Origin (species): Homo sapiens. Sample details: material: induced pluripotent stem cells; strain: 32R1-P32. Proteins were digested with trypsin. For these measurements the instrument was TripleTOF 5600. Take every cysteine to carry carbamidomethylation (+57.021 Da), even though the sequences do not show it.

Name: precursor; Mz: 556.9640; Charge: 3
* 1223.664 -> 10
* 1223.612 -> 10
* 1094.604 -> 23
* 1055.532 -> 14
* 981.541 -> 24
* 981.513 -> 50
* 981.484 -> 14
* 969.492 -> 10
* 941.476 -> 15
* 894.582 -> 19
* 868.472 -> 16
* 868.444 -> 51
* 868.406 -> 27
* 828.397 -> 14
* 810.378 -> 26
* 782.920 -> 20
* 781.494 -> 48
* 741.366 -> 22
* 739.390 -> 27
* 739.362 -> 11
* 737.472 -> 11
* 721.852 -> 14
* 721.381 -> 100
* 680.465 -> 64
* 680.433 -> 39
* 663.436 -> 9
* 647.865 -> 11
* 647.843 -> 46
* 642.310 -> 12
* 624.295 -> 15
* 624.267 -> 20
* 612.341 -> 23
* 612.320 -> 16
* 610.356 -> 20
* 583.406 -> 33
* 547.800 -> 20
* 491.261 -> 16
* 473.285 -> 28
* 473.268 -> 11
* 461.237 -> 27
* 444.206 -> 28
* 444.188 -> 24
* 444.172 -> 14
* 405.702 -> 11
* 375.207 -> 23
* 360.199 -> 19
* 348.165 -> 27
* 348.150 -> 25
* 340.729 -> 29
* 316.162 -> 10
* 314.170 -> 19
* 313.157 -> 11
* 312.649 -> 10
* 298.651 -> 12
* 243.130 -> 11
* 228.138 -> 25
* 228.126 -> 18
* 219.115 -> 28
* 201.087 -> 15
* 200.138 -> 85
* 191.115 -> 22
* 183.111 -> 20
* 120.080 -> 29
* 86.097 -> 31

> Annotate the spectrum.
y12(2+) (721.38) | a2 (200.14) | y7 (868.44) | y8 (981.51) | y11(2+) (647.84) | immonium L/I (86.10) | immonium F (120.08) | y4 (473.29) | y6 (739.39) | b2 (228.14) | y9 (1094.60) | b3 (375.21) | y9(2+) (547.80) | y3 (360.20) | internal-AEI (314.17) | y10(2+) (612.32) | y8(2+) (491.26) | b13-17(2+) (739.36)

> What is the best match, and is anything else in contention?
NLFAEIIEEHLANR
Reliability: very likely, 90%

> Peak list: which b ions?
b2 and b3.

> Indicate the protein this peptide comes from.
Histone PARylation factor 1 (HPF1, Q9NWY4), residues 323 to 336.

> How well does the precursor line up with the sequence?
That is an error of +4.2 ppm, since the calculated m/z is 556.9616.

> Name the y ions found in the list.
y3, y4, y6, y7, y8, y9, y10, y11 and y12.